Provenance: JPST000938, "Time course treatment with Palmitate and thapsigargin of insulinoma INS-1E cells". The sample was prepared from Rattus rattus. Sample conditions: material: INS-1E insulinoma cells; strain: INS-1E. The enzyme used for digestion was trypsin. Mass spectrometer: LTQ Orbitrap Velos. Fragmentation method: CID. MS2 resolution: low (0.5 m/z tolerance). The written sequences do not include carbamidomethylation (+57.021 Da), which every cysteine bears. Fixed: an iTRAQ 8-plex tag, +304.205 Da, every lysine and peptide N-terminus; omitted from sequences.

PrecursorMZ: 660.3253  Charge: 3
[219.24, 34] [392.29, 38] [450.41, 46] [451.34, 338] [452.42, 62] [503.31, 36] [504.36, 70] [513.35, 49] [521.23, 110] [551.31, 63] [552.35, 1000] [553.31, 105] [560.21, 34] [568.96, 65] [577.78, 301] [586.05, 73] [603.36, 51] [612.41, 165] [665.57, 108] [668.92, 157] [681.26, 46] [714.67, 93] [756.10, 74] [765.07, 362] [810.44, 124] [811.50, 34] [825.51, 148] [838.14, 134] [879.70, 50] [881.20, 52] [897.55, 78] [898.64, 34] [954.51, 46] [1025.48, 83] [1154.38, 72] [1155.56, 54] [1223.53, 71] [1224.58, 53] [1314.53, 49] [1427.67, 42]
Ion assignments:
m/z 451.34: y1 +K
m/z 552.35: y2 +T
m/z 665.57: y3 +I
m/z 825.51: y4 +C
m/z 954.51: y5 +E
m/z 392.29: b1 +S
m/z 521.23: b2 +E
m/z 681.26: b3 +C
m/z 810.44: b4 +E
m/z 897.55: b5 +S
m/z 1025.48: b6 +Q
m/z 513.35: b6 2+
m/z 1154.38: b7 +E
m/z 577.78: b7 2+
m/z 1314.53: b8 +C
m/z 1427.67: b9 +I
m/z 714.67: b9 2+
m/z 765.07: b10 2+ +T
m/z 503.31: b2-H2O
m/z 568.96: b7-H2O 2+
m/z 756.10: b10-H2O 2+
m/z 452.42: y1 13C
m/z 553.31: y2 13C
m/z 811.50: b4 13C
m/z 898.64: b5 13C
m/z 1155.56: b7 13C
Ranking:
1) SECESQECITK (99%)
PTMs: only the fixed ones | Theoretical neutral mass: 1977.9597 Da | Mass error: -2.8 ppm | Intensity explained: 77% | Order not fixed by the main ion series: none